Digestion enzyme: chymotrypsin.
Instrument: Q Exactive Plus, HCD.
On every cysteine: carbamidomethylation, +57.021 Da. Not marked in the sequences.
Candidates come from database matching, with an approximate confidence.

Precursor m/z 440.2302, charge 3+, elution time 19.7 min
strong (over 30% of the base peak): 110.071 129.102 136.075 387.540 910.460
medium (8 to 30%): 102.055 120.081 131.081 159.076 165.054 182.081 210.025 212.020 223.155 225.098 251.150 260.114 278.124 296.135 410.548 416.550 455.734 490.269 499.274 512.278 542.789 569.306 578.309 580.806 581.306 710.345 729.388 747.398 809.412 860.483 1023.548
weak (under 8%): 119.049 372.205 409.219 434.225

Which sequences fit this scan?
ASHITVERKDY (confident)

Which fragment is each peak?
136.075 [imm Y], 110.071 [imm H], 387.540 [y(9) 3+], 910.460 [y(7)], 416.550 [y(10) 3+], 225.098 [internal SH], 223.155 [internal HI-CO], 251.150 [internal HI], 296.135 [b(3)], 512.278 [y(8) 2+], 455.734 [y(7) 2+], 182.081 [y(1)], 710.345 [y(5)], 581.306 [y(4)], 131.081 [a(2)], 278.124 [b(3)-H2O], 580.806 [y(9) 2+], 809.412 [y(6)], 159.076 [b(2)], 102.055 [imm E], 1023.548 [y(8)], 569.306 [b(10) 2+], 434.225 [p-H2O 3+], 409.219 [b(4)]